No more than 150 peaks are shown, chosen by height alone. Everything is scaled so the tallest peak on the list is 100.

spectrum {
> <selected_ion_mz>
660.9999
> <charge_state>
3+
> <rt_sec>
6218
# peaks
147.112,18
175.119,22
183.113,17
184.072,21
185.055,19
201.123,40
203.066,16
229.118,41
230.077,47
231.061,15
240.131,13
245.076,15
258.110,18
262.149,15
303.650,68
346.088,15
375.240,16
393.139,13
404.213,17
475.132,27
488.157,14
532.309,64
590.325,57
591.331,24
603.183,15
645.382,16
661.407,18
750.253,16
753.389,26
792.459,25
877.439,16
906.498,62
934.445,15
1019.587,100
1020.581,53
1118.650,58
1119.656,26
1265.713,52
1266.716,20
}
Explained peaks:
| m/z | ion |
|---|---|
| 147.112 | y1 +K |
| 404.213 | y3 +QE |
| 532.309 | y4 +K |
| 645.382 | y5 +L |
| 792.459 | y6 +F |
| 906.498 | y7 +N |
| 1019.587 | y8 +L |
| 1118.650 | y9 +V |
| 1265.713 | y10 +F |
| 934.445 | y15(2+) |
| 229.118 | b2 +ID |
| 753.389 | y12-17(2+) |
| 201.123 | a2 |
| 203.066 | int. DD-28 |
| 231.061 | int. DD |
| 245.076 | int. DE |
| 258.110 | int. EQ |
| 346.088 | int. DDD |
| 475.132 | int. DDDE |
| 488.157 | int. DDEQ |
| 1119.656 | y9 M+1 |
| 1266.716 | y10 M+1 |
Top candidate: IDDDEQFVLNFLKQEK
Confidence: secure
Next best: none
Monoisotopic mass: 1979.9840 Da | Error: -3.1 ppm | Bond coverage: 11 of 15 | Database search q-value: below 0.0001 | Source protein: alanine transaminase (IGS65_009315, A0AAX1K5F5) | Organism: Streptococcus mutans | Measured neutral mass: 1979.978 Da | Stretches of unproven order: D3-Q6, Q14-E15

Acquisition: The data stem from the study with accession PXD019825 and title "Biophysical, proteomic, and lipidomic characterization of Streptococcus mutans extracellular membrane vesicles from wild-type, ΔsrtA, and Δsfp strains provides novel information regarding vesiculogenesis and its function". organism=Streptococcus mutans serotype C. The sample: material: cytoplasmic membrane; medium: Terleckyj defined medium; genotype: sfp deletion. Proteins were digested with trypsin. The mass spectrometer was Q Exactive HF.